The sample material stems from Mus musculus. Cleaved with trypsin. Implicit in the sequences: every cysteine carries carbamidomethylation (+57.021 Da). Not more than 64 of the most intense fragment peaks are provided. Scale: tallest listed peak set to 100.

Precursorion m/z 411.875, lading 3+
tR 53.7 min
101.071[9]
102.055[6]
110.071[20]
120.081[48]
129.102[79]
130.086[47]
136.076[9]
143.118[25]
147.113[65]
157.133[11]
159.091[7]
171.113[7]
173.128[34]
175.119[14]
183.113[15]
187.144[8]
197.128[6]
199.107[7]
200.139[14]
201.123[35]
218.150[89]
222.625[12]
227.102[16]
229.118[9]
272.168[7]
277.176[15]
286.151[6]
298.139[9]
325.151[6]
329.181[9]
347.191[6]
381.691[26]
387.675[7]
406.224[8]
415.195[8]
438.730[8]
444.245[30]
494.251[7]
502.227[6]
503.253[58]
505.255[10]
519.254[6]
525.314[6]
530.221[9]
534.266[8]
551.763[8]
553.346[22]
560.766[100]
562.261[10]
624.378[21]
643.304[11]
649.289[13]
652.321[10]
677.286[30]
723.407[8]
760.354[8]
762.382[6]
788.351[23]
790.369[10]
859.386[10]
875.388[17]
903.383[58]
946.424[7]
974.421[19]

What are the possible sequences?
LDEREFPEAK
Posterior probability: 0.99

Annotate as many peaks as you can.
560.766 is y9 2+; 218.150 is y2; 129.102 is y1-H2O; 147.113 is y1; 503.253 is y8 2+; 120.081 is imm(F); 130.086 is y1-NH3; 201.123 is a2; 444.245 is y4; 227.102 is int PE; 200.139 is y2-H2O; 222.625 is y4 2+; 643.304 is b5; 562.261 is int EREF; 790.369 is b6; 329.181 is y3-H2O; 229.118 is b2; 530.221 is int DERE; 298.139 is int PEA; 551.763 is y9-H2O 2+; 438.730 is y7 2+; 415.195 is int ERE; 199.107 is int PE-CO; 494.251 is y8-H2O 2+; 762.382 is a6; 347.191 is y3; 102.055 is imm(E); 286.151 is int ER

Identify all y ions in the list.
y1, y2, y3, y4, y7, y8 and y9.